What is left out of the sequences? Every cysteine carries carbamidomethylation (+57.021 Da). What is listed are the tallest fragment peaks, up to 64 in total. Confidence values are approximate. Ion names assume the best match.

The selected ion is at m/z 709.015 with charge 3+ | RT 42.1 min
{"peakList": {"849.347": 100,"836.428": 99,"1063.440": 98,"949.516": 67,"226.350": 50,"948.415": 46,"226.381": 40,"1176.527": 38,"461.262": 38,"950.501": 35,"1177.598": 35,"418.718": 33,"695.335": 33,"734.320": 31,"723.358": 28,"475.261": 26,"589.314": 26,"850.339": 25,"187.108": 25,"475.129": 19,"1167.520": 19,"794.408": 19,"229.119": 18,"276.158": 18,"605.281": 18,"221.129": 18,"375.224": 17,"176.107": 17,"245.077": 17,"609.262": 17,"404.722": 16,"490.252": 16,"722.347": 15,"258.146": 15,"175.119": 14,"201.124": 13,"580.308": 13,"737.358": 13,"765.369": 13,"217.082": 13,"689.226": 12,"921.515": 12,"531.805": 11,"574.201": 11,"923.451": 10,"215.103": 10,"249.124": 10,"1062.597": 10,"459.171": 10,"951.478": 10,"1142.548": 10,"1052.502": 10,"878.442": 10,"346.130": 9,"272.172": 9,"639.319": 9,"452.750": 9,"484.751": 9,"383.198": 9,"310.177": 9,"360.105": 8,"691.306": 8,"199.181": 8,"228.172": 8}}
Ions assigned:
y2	276.158
y3	375.224
y4	490.252
y5	605.281
y6	734.320
y7	849.347
y8	948.415
y9	1063.440
y10	1176.527
b2	228.172
b7++	383.198
b8	836.428
b8++	418.718
b9	949.516
b9++	475.261
b10	1062.597
b10++	531.805
b11++	589.314
y2-H2O	258.146
b11-H2O++	580.308
a9	921.515
int(DV-CO)	187.108
int(LD-CO)	201.124
int(DV)	215.103
int(DE-CO)	217.082
int(LD)	229.119
int(DE)	245.077
int(DED)	360.105
int(DVDE)	459.171
int(DEDD)	475.129
Best hit: VKLDHDGAILDVDEDDVEK - 0.99
Backbone bonds with an ion: 12 of 18
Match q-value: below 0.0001
Protein: Unconventional myosin-XVIIIa (MYO18A, Q92614)
Residues: 380-398
Organism: Homo sapiens
Precursor neutral mass: 2124.023 Da
Stretches of unproven order: V1-K2, L3-G7, E18-K19

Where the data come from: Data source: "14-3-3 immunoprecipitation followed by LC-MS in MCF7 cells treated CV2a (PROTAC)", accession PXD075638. Species sampled: Homo sapiens. Recorded for this sample: strain: MCF7; material: cells; extract: pan-14-3-3 immunoprecipitation. Peptides were generated by digestion with trypsin. MS instrument: Orbitrap Exploris 480 | fragmentation: HCD.